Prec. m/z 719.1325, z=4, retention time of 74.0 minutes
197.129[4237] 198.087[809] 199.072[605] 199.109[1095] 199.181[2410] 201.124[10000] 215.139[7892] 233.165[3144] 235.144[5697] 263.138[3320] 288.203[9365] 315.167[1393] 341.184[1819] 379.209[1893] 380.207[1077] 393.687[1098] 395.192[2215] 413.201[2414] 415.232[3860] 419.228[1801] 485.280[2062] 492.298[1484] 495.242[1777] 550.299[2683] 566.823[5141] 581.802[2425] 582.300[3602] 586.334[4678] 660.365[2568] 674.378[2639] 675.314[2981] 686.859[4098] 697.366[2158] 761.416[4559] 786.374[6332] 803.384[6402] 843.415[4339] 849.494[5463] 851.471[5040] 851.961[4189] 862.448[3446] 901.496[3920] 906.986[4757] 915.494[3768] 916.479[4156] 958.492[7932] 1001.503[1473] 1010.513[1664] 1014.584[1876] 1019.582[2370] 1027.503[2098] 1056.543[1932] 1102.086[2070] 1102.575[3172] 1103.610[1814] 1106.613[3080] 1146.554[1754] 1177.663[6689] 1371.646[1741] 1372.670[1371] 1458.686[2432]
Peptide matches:
#1 QFHVYQLQQLDQELLKLEDTEKK: strong, 90%
PTMs: none
Chemical formula: C129H205N33O41
Share of listed intensity explained: 19%
Bonds covered: 8 of 22
Source protein: Cullin-7 (Cul7, Q8VE73)
Residues: 1296-1318
Residues whose order the peaks leave open: Q1-H3, V4-Y5, L10-L14, L15-K16, L17-K23
Interpreted peaks: b6-NH3++ = 393.687; b3+ = 413.201; b4-NH3+ = 495.242; b5+ = 675.314; b6+ = 803.384; y14++ = 851.471; y7+ = 862.448; y15-NH3++ = 906.986; y15++ = 915.494; b7+ = 916.479; b8-NH3+ = 1027.503; y9+ = 1103.610

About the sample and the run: The sample was obtained from Mus musculus. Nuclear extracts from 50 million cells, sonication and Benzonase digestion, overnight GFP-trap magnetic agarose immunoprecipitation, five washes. Conditions of this sample: material: nuclear extract; extract: GFP-trap immunoprecipitate. The sample was digested using trypsin. MS2 spectra: HCD, acquired on Q Exactive HF-X.